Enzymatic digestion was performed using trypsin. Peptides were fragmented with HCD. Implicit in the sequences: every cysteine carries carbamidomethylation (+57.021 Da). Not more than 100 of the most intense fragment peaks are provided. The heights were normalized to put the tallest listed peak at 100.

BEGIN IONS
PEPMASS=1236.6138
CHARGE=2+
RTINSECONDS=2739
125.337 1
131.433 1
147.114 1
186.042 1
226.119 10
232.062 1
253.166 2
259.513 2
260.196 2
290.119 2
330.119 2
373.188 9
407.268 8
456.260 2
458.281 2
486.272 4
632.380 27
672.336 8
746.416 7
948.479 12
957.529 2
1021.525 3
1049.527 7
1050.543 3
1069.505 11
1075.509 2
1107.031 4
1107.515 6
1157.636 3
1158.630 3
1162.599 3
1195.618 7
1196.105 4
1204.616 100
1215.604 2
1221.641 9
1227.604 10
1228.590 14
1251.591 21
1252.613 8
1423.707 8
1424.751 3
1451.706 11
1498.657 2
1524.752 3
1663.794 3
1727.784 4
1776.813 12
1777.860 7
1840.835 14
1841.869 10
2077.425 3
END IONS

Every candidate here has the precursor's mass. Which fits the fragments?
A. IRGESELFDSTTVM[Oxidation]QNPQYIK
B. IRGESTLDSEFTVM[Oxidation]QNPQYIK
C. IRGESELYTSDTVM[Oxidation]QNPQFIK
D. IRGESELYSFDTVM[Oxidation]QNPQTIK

Select C (IRGESELYTSDTVM[Oxidation]QNPQFIK). How many b and y ions does each candidate match? 5 for A, 4 for B, 17 for C and 7 for D.

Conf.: very high
Annotation:
* 147.114 = y1
* 260.196 = y2
* 407.268 = y3
* 632.380 = y5
* 746.416 = y6
* 1021.525 = y8
* 1221.641 = y10
* 1423.707 = y12
* 1524.752 = y13
* 456.260 = b4
* 672.336 = b6
* 948.479 = b8
* 1049.527 = b9
* 1251.591 = b11
* 1451.706 = b13
* 1840.835 = b16
* 1107.031 = b19++
* 1157.636 = y10-CH4SO
* 1204.616 = y10-NH3
* 253.166 = b2-NH3
* 1227.604 = parent-H2O++
* 226.119 = internal PQ
* 373.188 = internal PQF
* 486.272 = internal PQFI
* 1158.630 = y10-CH4SO isotope